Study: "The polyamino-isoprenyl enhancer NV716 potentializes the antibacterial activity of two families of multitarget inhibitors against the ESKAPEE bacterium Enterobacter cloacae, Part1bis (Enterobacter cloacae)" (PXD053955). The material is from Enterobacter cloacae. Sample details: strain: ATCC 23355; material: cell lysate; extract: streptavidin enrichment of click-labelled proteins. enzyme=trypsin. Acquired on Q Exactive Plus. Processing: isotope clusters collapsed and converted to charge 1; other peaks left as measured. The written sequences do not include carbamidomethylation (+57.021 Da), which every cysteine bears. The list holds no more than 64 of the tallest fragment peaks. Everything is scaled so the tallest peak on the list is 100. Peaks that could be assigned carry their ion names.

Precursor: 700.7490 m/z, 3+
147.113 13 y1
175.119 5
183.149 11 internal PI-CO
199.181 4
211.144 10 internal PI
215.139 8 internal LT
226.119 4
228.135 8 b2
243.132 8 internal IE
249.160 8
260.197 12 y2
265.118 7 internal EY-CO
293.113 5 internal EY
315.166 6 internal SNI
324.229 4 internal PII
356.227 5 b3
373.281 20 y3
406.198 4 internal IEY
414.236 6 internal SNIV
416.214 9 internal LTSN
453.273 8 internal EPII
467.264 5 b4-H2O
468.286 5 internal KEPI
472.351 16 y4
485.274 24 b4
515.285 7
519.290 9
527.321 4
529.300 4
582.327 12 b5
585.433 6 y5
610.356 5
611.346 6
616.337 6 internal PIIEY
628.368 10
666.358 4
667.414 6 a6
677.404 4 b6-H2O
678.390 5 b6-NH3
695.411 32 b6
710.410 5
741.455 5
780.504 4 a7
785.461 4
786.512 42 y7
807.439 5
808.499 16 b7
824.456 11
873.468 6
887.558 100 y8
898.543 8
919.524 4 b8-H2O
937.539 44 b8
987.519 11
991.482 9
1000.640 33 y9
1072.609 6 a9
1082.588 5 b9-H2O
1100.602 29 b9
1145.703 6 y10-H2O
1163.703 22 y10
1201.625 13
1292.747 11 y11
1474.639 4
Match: LNKEPIIEYLTSNIVLLK
Conf.: 0.99
PTMs: none
Chemical formula: C98H166N22O28
Calculated monoisotopic mass: 2099.2242 Da
Mass error: +0.5 ppm
Share of listed intensity explained: 79%
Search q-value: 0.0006